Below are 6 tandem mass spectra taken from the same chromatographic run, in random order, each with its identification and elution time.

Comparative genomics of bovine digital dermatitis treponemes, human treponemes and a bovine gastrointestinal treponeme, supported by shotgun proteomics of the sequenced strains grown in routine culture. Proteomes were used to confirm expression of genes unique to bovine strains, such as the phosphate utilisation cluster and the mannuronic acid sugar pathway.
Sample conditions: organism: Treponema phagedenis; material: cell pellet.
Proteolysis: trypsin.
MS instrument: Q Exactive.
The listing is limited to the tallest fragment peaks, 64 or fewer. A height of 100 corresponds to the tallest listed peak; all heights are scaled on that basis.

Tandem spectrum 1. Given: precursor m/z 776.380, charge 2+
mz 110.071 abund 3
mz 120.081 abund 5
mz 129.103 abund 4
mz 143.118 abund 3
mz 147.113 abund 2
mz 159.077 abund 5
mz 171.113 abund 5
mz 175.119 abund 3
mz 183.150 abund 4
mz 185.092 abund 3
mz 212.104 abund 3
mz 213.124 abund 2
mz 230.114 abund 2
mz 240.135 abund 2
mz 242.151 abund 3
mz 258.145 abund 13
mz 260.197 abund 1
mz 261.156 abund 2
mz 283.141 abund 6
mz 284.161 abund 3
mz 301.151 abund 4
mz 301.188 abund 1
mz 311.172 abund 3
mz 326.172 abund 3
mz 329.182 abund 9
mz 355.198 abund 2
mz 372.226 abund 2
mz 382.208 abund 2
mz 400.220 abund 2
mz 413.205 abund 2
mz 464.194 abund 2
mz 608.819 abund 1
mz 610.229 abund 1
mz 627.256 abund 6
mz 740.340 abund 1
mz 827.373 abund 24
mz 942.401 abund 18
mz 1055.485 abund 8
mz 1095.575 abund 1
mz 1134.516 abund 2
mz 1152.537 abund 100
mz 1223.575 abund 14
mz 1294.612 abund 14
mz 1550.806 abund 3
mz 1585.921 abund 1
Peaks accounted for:
y1	175.12
y3	464.19
y4	627.26
y5	740.34
y6	827.37
y7	942.40
y8	1055.49
y9	1152.54
y10	1223.58
y11	1294.61
b2	159.08
b3	258.15
b4	329.18
b5	400.22
y4-NH3	610.23
b3-H2O	240.14
b4-H2O	311.17
b5-H2O	382.21
a4	301.19
a5	372.23
int. AV-CO	143.12
int. AV	171.11
int. AVA	242.15
int. PID	326.17
int. PIDS	413.21
Leading candidate: SAVAAPIDSIYC(+57.02)ER
Reliability: high, 99%
Eluted at 49.2 min

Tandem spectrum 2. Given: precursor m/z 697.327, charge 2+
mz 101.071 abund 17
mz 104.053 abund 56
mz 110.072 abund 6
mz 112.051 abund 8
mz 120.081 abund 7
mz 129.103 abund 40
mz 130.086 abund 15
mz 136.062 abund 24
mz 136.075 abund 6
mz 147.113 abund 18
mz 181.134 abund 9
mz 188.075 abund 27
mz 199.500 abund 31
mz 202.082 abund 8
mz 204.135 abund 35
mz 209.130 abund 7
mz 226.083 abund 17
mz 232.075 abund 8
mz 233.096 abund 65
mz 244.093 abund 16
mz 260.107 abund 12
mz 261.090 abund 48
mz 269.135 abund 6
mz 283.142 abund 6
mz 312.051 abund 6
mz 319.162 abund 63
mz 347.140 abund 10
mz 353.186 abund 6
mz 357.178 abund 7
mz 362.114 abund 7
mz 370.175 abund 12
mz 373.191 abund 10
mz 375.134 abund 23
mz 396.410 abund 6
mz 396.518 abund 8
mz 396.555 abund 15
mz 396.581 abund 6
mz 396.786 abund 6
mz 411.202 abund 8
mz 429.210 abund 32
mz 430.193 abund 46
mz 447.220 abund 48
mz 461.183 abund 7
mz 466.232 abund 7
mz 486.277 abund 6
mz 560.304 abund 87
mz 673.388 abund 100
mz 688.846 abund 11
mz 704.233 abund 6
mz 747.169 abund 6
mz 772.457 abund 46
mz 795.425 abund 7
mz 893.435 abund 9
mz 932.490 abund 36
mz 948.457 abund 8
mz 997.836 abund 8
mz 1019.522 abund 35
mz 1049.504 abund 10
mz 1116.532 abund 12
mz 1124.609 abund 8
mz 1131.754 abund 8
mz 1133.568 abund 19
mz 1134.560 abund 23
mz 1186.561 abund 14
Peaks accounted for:
y1	147.11
y2	204.14
y3	319.16
y4	447.22
y5	560.30
y6	673.39
y7	772.46
y8	932.49
y9	1019.52
y10	1133.57
b2	261.09
b3	375.13
y1-H2O	129.10
y1-NH3	130.09
y4-H2O	429.21
y4-NH3	430.19
y10-NH3	1116.53
b6-NH3	704.23
a2	233.10
a3	347.14
int. NS	202.08
int. EN-H2O	226.08
int. EN	244.09
int. C(+57.02)V	260.11
int. LQD	357.18
int. NSC(+57.02)	362.11
int. C(+57.02)VL	373.19
int. NSC(+57.02)V	461.18
int. C(+57.02)VLL	486.28
imm. Q	101.07
imm. M	104.05
Leading candidate: MENSC(+57.02)VLLQDGK
Reliability: high, 99%
Eluted at 38.6 min

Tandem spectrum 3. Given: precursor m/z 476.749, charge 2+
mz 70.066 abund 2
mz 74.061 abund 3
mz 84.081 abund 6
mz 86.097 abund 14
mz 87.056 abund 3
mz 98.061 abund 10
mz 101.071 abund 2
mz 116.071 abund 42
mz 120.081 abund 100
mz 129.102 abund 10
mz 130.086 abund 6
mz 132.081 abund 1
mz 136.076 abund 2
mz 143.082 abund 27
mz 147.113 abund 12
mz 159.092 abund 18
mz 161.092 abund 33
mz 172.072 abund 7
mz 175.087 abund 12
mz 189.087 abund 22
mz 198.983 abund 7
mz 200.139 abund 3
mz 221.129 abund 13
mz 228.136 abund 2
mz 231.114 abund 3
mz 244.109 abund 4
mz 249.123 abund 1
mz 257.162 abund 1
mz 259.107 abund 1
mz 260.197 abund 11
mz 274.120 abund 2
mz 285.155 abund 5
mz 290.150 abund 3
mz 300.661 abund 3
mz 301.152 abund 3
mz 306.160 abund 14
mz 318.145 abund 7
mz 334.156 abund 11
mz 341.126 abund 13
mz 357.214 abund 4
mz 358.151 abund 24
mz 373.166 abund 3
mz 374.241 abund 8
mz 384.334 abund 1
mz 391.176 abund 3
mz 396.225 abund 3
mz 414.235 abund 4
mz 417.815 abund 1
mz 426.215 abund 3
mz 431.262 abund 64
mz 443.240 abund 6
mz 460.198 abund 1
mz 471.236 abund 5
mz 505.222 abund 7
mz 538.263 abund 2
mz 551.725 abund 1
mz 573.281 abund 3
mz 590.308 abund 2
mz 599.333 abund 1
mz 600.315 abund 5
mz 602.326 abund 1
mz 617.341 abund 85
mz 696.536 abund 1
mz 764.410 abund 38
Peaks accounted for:
y1	147.11
y2	260.20
y3	374.24
y4	431.26
y5	617.34
y6	764.41
b2	189.09
y1-H2O	129.10
y1-NH3	130.09
y3-NH3	357.21
y4-NH3	414.24
y5-NH3	600.32
y5-NH3++	300.66
b3-H2O	318.15
a2	161.09
int. GN	172.07
int. NL-CO	200.14
int. TF-CO	221.13
int. NL	228.14
int. TF-H2O	231.11
int. WG	244.11
int. TF	249.12
int. GNL	285.16
int. FW-CO	306.16
int. FW	334.16
int. WGN	358.15
int. FWG	391.18
int. WGNL	471.24
int. FWGN	505.22
imm. T	74.06
imm. K-NH3	84.08
imm. L/I	86.10
imm. N	87.06
imm. F	120.08
imm. W	159.09
Leading candidate: STFWGNLK
Reliability: high, 99%
Eluted at 48.6 min

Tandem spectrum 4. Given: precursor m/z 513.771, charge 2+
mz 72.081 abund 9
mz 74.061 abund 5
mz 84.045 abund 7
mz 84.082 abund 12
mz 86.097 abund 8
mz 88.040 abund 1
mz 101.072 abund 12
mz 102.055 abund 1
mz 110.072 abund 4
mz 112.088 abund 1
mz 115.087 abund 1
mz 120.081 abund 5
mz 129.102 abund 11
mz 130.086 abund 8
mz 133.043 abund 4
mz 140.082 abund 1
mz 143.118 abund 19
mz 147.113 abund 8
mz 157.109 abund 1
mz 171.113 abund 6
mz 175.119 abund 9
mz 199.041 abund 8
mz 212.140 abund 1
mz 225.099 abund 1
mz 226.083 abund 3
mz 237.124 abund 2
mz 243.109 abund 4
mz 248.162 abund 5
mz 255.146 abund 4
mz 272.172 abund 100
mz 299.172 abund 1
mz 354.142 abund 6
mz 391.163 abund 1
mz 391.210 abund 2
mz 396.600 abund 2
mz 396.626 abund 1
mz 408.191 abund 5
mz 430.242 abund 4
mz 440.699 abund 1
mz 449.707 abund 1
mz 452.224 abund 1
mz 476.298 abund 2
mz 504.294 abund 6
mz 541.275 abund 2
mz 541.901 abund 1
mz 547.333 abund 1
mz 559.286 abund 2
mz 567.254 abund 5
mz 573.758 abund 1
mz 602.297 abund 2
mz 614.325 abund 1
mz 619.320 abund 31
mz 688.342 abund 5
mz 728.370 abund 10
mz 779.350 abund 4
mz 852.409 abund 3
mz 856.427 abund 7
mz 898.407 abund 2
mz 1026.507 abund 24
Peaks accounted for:
y1	175.12
y2	272.17
y5	614.33
y6	728.37
y7	856.43
b2	171.11
b3	299.17
b5	541.28
y1-H2O	157.11
y2-NH3	255.15
a2	143.12
int. QN	243.11
imm. V	72.08
imm. Q-NH3	84.05
imm. D	88.04
imm. Q	101.07
imm. R-NH3	112.09
Leading candidate: AVQNQVDPR
Reliability: high, 99%
Probable co-eluting peptide: RYAIDC(+57.02)TK [z=2] - y1 147.11, y2 248.16, b3 391.21, y3 408.19, b4 504.29, b5 619.32, b6 779.35
Eluted at 20.6 min

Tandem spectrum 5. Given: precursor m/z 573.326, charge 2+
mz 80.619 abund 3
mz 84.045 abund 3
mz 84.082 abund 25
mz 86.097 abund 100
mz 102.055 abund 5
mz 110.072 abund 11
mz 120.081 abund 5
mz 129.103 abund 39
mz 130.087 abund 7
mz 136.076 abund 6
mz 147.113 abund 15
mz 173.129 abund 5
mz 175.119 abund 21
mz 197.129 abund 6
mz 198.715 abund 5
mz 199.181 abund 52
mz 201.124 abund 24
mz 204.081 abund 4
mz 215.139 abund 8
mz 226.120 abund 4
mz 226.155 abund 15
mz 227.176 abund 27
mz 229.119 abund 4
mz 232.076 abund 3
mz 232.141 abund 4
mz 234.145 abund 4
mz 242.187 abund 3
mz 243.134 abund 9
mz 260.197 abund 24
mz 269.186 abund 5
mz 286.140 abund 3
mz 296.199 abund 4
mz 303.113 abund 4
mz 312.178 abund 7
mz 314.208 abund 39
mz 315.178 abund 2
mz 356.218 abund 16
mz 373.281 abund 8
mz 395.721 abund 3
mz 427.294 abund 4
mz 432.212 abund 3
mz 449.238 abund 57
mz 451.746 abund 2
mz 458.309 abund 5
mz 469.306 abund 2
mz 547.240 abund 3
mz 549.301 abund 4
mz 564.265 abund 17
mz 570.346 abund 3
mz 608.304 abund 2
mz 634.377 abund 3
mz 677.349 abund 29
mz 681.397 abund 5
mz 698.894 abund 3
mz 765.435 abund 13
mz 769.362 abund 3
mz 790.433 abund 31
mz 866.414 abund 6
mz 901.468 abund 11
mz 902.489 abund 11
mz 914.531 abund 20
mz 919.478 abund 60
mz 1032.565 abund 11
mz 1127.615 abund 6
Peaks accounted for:
y1	175.12
y2	312.18
y3	449.24
y4	564.27
y5	677.35
y6	790.43
y6++	395.72
y7	919.48
y8	1032.57
b2	227.18
b3	356.22
b4	469.31
y3-NH3	432.21
y4-NH3	547.24
y7-H2O	901.47
a2	199.18
int. ID-CO	201.12
int. IE-CO	215.14
int. ID	229.12
int. IE	243.13
imm. E-H2O	84.05
imm. L/I	86.10
imm. E	102.06
imm. H	110.07
Leading candidate: IIEIIDHHR
Reliability: high, 99%
Eluted at 29.5 min

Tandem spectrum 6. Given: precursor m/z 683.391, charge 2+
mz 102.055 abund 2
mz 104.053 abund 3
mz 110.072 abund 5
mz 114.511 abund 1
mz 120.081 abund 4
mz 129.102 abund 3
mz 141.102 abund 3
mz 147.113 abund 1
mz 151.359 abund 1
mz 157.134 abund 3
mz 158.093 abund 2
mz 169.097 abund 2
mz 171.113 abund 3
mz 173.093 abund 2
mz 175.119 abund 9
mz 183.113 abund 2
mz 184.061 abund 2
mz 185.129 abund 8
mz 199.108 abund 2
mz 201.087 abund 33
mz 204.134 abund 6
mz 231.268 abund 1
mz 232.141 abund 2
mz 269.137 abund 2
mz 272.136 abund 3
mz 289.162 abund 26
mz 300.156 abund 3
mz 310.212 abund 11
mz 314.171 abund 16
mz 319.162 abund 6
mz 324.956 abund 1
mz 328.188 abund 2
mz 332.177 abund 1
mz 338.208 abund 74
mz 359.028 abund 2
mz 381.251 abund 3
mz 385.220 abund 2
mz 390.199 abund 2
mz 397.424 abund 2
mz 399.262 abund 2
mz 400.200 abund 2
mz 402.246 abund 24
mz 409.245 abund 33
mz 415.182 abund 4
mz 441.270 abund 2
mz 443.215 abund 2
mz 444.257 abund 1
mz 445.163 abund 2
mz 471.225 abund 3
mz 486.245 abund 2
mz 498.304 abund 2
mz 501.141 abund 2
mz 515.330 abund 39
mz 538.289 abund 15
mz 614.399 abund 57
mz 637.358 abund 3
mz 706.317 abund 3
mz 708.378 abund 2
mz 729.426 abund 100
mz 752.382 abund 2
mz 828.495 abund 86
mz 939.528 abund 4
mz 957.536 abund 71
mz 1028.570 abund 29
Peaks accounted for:
y1	175.12
y2	232.14
y3	289.16
y4	402.25
y5	515.33
y6	614.40
y7	729.43
y8	828.50
y9	957.54
y10	1028.57
b3	338.21
b4	409.25
b5	538.29
b6	637.36
b7	752.38
y1-NH3	158.09
y3-NH3	272.14
y4-NH3	385.22
y5-NH3	498.30
y9-H2O	939.53
a3	310.21
a4	381.25
int. LA-CO	157.13
int. LG	171.11
int. AE-CO	173.09
int. LA	185.13
int. AE	201.09
int. AEV	300.16
int. LAE	314.17
int. DVL	328.19
int. AEVD	415.18
int. DVLL	441.27
int. EVDV	443.22
imm. E	102.06
Leading candidate: (-17.03)-QLLAEVDVLLGGR
Reliability: high, 99%
Eluted at 97.1 min